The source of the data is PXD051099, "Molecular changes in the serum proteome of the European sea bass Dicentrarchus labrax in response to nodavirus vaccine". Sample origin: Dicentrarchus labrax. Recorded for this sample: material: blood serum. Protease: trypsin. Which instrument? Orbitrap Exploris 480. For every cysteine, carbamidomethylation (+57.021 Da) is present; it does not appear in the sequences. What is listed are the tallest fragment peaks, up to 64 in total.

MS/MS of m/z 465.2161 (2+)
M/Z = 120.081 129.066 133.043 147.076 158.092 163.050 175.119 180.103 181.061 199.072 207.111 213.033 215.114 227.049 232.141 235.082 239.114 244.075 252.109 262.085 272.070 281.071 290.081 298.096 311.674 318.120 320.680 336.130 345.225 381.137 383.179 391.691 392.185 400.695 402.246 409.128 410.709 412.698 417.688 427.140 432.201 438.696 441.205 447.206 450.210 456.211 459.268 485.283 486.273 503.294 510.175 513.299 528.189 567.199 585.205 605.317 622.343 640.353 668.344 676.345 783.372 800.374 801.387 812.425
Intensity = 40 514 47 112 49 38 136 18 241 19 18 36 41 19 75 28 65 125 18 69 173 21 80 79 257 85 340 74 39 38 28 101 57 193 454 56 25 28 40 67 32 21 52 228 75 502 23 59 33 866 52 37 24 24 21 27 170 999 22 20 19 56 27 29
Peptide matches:
1) [Acetyl]-SCHTGLGR (90%)
Mods: acetylation on the N-terminus
Theoretical neutral mass: 928.4185 Da
Explained intensity: 69%
Cleavages seen: 7 of 7
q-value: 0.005
Order not shown by the fragments: none
Marked peaks: y1 (175.119); y2 (232.141); y3 (345.225); y4 (402.246); y5 (503.294); y6 (640.353); y6(2+) (320.680); y7(2+) (400.695); b2 (290.081); b3 (427.140); b4 (528.189); b5 (585.205); y1-NH3 (158.092); y2-NH3 (215.114); y5-H2O (485.283); y6-H2O (622.343); y6-H2O(2+) (311.674); y7-H2O(2+) (391.691); y7-NH3(2+) (392.185); b2-H2O (272.070); b3-H2O (409.128); b4-H2O (510.175); b5-H2O (567.199); a2 (262.085); prec-H2O(2+) (456.211); int HT (239.114); int CH (298.096); Imm-C(cam) (133.043)